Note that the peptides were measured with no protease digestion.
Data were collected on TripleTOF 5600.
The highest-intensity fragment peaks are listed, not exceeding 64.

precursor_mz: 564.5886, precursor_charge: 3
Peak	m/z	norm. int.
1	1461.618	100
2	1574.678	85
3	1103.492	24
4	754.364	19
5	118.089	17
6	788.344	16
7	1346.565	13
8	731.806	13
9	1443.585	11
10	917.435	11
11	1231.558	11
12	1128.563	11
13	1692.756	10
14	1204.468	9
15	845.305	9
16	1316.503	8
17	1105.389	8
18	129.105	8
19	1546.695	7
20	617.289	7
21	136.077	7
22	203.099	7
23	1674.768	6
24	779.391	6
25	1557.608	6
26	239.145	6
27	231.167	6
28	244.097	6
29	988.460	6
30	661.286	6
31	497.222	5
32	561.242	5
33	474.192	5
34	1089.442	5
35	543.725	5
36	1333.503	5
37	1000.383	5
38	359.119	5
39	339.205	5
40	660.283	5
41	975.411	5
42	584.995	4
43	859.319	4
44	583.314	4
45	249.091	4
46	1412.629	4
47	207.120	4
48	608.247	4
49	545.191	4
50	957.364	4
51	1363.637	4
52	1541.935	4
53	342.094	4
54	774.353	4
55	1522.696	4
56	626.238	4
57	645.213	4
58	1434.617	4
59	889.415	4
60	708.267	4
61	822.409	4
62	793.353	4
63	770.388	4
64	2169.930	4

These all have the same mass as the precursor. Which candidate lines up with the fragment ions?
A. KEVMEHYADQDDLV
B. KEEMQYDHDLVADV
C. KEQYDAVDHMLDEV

Option A.

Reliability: 99%
Fragment annotation:
  136.08 immonium Y
  231.17 y2
  339.21 b3-H2O
  359.12 int. DQD
  497.22 int. VMEH
  543.73 b9-NH3 2+
  617.29 b5
  754.36 b6
  917.44 b7
  988.46 b8
  1103.49 b9
  1231.56 b10
  1346.57 b11
  1434.62 y12
  1443.59 b12-H2O
  1461.62 b12
  1546.70 a13
  1574.68 b13